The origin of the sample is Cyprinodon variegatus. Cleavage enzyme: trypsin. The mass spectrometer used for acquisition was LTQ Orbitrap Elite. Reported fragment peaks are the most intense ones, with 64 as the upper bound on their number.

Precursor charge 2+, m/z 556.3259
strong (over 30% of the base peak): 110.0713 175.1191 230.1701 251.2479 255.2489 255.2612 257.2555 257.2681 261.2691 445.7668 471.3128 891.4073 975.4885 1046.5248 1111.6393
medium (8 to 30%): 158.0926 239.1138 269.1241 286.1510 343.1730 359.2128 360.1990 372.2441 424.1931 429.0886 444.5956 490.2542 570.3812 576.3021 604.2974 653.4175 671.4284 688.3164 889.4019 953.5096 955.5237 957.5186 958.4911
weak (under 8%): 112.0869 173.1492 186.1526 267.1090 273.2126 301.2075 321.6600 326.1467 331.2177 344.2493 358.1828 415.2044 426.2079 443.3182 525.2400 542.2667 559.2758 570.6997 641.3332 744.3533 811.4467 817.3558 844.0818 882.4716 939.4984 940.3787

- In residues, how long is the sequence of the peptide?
  The peptide is 8 residues long.

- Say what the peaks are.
  m/z 175.1191: y1
m/z 542.2667: y4
m/z 641.3332: y5
m/z 811.4467: y7
m/z 301.2075: b1
m/z 372.2441: b2
m/z 471.3128: b3
m/z 570.3812: b4
m/z 671.4284: b5
m/z 158.0926: y1-NH3
m/z 286.1510: y2-H2O
m/z 424.1931: y3-NH3
m/z 525.2400: y4-NH3
m/z 653.4175: b5-H2O
m/z 273.2126: a1
m/z 344.2493: a2
m/z 443.3182: a3
m/z 1111.6393: prec
m/z 110.0713: Imm-H
m/z 112.0869: Imm-R-NH3
m/z 230.1701: intact tag

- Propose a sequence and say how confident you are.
  [TMT6plex]-AAVVTHER
Estimated confidence: very strong, 99%

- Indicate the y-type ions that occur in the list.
  y1, y4, y5 and y7.

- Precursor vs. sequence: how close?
  Calculation gives m/z 556.3247, hence an error of +2.2 ppm.

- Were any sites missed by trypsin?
  No.